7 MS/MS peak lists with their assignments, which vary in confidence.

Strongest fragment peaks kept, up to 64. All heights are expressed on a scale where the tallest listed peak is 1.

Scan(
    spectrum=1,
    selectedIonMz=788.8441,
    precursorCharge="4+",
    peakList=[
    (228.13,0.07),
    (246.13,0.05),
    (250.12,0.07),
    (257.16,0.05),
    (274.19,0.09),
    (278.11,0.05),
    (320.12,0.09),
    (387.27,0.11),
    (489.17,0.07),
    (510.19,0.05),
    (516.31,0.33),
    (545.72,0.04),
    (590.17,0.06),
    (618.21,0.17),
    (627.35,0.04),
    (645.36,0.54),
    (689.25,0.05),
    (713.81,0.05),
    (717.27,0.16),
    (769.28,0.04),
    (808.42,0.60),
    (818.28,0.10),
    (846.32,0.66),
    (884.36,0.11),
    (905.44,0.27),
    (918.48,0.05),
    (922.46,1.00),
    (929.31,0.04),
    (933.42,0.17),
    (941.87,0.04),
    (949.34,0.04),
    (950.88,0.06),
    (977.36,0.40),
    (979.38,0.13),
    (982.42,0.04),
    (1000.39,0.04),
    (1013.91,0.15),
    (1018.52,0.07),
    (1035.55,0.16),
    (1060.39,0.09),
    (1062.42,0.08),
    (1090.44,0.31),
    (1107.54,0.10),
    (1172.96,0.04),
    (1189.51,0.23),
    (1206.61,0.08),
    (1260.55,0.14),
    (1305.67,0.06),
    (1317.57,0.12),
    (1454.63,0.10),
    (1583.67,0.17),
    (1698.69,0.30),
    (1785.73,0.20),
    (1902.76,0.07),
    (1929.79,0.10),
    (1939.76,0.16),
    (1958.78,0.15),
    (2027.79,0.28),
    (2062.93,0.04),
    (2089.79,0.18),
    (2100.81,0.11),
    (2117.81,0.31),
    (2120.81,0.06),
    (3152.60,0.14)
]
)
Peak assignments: y2 274.19, y3 387.27, y4 516.31, y5 645.36, y6 808.42, y7 922.46, y8 1035.55, b17++ 950.88, b19 2117.81, y2-NH3 257.16, y5-H2O 627.35, y7-NH3 905.44, y8-NH3 1018.52, b5-H2O 618.21, b6-H2O 717.27, b7-H2O 846.32, b8-H2O 977.36, b9-H2O 1090.44, b10-H2O 1189.51, b11-H2O 1260.55, b12-H2O 1317.57, b13-H2O 1454.63, b14-H2O 1583.67, b15-H2O 1698.69, b16-H2O 1785.73, b17-H2O++ 941.87, b18-H2O 1939.76, internal IN 228.13, internal NY-CO 250.12, internal NY 278.11
Peptide candidates: {"M[Oxidation]TEEEVEMLVAGHEDSN[Ammonia-loss]GC[Carbamidomethyl]INYEELVR": "35%"}

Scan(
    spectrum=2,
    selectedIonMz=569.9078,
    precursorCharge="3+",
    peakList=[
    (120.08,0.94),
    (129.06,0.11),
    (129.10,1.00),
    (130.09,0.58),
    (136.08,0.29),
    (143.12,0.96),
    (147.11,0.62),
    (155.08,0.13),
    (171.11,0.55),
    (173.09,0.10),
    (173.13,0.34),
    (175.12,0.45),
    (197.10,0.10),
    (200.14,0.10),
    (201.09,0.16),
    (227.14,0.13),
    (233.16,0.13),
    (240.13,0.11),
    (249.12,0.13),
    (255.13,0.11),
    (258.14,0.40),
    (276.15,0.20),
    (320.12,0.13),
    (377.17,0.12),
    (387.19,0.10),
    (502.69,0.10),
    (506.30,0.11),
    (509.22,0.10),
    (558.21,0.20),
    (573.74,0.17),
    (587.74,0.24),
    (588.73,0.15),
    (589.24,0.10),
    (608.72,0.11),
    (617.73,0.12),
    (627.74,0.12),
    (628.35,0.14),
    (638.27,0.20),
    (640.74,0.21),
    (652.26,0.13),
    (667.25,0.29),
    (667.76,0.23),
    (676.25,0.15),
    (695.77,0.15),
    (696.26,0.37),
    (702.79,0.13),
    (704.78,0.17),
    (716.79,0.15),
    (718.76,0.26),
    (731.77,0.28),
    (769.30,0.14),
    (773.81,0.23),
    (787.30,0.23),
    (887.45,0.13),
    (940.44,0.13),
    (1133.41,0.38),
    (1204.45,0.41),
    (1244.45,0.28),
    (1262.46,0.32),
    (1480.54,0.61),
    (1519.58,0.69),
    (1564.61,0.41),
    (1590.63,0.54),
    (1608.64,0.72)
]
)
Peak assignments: y1 147.11, y2 276.15, y11++ 704.78, y12++ 769.30, y13 1608.64, b2 171.11, y1-H2O 129.10, y1-NH3 130.09, y2-H2O 258.14, y3-H2O 387.19, y10-NH3 1244.45, y11-H2O++ 695.77, y11-NH3++ 696.26, y12-H2O 1519.58, y13-H2O 1590.63, a2 143.12, internal AE-CO 173.09, internal AE 201.09, internal FT 249.12, immonium F 120.08
Peptide candidates: {"VAEFTTNLMEEEEK + a calcium ion in place of two protons (+37.947 Da) (site open)": "40%"}

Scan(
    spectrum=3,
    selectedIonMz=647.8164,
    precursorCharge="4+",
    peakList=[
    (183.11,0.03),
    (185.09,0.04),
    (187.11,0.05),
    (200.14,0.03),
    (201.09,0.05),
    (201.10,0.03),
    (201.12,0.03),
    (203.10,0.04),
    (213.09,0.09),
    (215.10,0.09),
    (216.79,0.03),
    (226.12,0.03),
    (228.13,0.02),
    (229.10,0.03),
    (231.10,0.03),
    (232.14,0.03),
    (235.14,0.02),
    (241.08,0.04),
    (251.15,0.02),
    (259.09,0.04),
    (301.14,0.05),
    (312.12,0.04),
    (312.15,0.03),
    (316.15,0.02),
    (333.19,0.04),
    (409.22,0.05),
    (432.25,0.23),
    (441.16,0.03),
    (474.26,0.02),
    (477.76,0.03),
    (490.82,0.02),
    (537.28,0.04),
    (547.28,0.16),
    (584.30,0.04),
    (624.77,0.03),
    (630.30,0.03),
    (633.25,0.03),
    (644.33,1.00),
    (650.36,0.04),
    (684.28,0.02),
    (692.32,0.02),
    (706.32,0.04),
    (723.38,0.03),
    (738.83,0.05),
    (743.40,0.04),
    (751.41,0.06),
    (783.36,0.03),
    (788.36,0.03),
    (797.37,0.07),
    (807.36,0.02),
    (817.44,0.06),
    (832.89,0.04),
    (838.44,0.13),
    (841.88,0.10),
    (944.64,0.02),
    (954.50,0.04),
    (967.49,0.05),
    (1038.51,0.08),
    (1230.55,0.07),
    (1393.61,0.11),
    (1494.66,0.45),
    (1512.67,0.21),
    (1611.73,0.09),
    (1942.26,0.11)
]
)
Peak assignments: y2 232.14, y3 333.19, y4 432.25, y5 547.28, y6 644.33, y7 743.40, y22++ 1230.55, b6 723.38, b11++ 624.77, b12++ 706.32, b13 1512.67, b14 1611.73, b15++ 841.88, b12-H2O 1393.61, b13-H2O 1494.66, b14-H2O++ 797.37, b15-H2O++ 832.89, internal TV-H2O 183.11, internal PD-CO 185.09, internal DV-CO 187.11, internal TV 201.12, internal PD 213.09, internal DV 215.10, internal HI 251.15, internal VPD 312.15
Peptide candidates: {"KTHIQDN[Deamidated]HDGTYTVAYVPDVTGR": "85%"}

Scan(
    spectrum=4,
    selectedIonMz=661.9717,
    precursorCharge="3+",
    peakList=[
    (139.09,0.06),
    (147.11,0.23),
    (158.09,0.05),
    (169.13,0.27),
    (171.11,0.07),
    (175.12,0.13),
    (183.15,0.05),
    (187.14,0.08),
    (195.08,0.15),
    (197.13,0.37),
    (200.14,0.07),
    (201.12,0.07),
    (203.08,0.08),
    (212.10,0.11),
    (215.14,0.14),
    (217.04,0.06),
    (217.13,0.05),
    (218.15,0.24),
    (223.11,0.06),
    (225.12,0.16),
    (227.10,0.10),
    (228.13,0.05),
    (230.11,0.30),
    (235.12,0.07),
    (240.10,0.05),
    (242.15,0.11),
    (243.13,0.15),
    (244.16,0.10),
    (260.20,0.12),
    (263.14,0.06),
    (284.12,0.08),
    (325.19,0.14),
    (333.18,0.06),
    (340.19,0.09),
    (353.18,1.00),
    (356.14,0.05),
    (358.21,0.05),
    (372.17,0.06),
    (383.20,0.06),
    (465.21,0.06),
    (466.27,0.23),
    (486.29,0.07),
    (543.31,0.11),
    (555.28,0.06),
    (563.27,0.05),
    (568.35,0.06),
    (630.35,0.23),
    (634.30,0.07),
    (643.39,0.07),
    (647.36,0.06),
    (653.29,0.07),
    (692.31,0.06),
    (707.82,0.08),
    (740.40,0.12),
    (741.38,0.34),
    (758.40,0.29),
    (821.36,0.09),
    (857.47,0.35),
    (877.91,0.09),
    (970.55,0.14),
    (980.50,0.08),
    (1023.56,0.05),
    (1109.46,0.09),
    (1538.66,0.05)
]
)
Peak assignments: y1 147.11, y2 218.15, y3 333.18, y5 563.27, y6 634.30, y12++ 692.31, y14++ 821.36, y15++ 877.91, b2 230.11, b9 1109.46, y2-H2O 200.14, y2-NH3 201.12, b2-H2O 212.10, b3-H2O 325.19
Peptide candidates: {"TQLEELEDELQATEDAK with a sodium ion in place of a proton (+21.982 Da) (unlocalised)": "90%"}

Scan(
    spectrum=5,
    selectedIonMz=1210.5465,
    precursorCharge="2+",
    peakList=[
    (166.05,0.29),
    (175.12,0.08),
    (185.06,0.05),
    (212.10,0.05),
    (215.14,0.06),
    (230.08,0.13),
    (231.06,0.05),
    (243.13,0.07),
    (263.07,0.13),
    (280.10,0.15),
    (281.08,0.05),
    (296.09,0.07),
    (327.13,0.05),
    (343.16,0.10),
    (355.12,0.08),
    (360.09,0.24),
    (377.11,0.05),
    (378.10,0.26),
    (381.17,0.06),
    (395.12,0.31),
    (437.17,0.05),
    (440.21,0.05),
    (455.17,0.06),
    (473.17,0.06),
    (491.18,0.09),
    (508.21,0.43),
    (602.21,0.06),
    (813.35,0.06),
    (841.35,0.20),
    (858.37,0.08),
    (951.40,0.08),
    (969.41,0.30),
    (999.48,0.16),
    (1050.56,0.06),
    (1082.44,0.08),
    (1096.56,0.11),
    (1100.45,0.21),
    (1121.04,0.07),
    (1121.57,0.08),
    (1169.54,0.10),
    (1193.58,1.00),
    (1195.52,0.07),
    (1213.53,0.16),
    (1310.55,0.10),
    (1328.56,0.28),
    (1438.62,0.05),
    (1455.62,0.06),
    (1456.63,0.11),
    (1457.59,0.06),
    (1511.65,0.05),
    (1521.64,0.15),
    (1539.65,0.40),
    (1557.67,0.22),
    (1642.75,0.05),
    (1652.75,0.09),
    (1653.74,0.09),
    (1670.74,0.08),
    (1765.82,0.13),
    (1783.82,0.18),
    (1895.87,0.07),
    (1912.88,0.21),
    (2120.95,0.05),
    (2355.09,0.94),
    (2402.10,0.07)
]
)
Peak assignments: y1 166.05, y2 280.10, y3 395.12, y4 508.21, b7 841.35, b8 969.41, b9 1100.45, b10 1213.53, b11 1328.56, b12 1456.63, b13 1557.67, b14 1670.74, b15 1783.82, b16 1912.88, y2-NH3 263.07, y3-H2O 377.11, y3-NH3 378.10, y4-NH3 491.18, b3-H2O 355.12, b8-H2O 951.40, b9-H2O 1082.44, b10-H2O 1195.52, b11-H2O 1310.55, b13-H2O 1539.65, b15-H2O 1765.82, a14 1642.75, internal TL 215.14, internal N[Deamidated]N 230.08, internal LE 243.13, internal LN[Deamidated]N 343.16
Peptide candidates: {"EENLSMHQMLDQTLLELN[Deamidated]NM[Oxidation]": "50%", "EENLSMHQMLDQTLLELNN[Deamidated]M[Oxidation]": "50%"}

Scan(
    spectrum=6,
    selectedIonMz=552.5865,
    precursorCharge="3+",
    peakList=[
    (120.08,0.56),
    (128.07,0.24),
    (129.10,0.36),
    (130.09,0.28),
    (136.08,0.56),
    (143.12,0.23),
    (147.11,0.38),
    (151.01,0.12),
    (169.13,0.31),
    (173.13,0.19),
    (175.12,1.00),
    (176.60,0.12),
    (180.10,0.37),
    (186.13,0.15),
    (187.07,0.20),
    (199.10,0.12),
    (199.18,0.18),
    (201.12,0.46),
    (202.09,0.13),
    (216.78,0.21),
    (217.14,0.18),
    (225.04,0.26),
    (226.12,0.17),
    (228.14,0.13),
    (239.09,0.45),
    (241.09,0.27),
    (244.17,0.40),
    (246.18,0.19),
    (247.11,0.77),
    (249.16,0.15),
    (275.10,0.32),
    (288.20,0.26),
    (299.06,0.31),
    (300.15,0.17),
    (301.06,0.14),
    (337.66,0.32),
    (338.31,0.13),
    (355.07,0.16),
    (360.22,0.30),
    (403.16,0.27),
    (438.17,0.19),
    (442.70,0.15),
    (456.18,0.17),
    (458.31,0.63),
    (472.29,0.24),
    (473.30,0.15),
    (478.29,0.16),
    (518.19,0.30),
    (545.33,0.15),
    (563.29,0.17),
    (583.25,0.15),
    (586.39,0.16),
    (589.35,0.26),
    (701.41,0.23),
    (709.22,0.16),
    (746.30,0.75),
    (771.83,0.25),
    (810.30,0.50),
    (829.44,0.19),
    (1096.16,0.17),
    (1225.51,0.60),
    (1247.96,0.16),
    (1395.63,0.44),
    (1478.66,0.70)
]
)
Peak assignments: y1 175.12, y2 288.20, y4 458.31, y5 589.35, y10 1225.51, y12 1395.63, y13++ 771.83, b7 810.30, y13-CH4SO 1478.66, b7-CH4SO 746.30
Peptide candidates: {"IM[Oxidation]GIPEDEQMGLLR + a calcium ion in place of two protons (+37.947 Da) (site open)": "90%"}

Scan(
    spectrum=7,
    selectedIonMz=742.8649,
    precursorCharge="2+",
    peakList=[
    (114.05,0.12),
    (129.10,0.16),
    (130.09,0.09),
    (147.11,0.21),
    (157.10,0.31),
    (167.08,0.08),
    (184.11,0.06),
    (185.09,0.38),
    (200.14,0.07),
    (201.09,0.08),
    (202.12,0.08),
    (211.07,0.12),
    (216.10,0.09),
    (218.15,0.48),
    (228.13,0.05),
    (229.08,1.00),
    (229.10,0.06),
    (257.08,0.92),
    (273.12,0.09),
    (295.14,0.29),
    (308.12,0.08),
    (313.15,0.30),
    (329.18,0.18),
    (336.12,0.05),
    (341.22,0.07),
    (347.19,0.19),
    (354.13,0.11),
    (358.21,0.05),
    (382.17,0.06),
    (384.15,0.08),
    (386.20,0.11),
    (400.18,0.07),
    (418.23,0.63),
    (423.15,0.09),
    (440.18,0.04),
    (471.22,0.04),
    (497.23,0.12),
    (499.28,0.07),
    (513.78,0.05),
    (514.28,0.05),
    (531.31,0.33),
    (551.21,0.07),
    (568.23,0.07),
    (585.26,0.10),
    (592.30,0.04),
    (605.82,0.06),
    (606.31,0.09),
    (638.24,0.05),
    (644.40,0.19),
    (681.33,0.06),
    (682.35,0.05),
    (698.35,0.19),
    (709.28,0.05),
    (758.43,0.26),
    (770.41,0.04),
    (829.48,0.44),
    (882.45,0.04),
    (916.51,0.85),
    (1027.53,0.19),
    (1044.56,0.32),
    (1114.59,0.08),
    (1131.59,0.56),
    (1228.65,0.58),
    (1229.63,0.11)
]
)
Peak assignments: y1 147.11, y2 218.15, y3 347.19, y4 418.23, y5 531.31, y6 644.40, y7 758.43, y8 829.48, y9 916.51, y10 1044.56, y11 1131.59, y12 1228.65, b2 257.08, b3 354.13, y1-H2O 129.10, y1-NH3 130.09, y2-H2O 200.14, y3-H2O 329.18, y10-NH3 1027.53, y10-H2O++ 513.78, y10-NH3++ 514.28, y12-H2O++ 605.82, y12-NH3++ 606.31, b3-H2O 336.12, b4-H2O 423.15, b5-H2O 551.21, b6-H2O 638.24, b7-H2O 709.28, a1 114.05, a2 229.08, internal PS-CO 157.10, internal PS-H2O 167.08, internal PS 185.09, internal AE 201.09, internal SQ 216.10, internal NL 228.13, internal SAN 273.12, internal PSQ-H2O 295.14, internal PSQ 313.15, internal NLL 341.22, internal SANL 386.20, internal PSQS 400.18, internal PSQSA 471.22, internal PSQSAN 585.26
Peptide candidates: {"[Delta:H(2)C(2)]-DDPSQSANLLAEAK": "85%"}

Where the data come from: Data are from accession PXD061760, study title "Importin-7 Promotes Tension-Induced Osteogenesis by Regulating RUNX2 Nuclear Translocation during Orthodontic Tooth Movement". Organism: Rattus norvegicus. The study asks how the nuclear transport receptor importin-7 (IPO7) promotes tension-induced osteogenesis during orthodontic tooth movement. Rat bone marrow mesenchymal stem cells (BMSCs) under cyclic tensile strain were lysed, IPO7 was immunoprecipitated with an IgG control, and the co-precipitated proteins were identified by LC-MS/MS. Proteolysis was carried out with trypsin. Acquisition was done on Q Exactive. These are deconvoluted peaks, so an ion of higher charge, the precursor included, can appear at its 1+ m/z.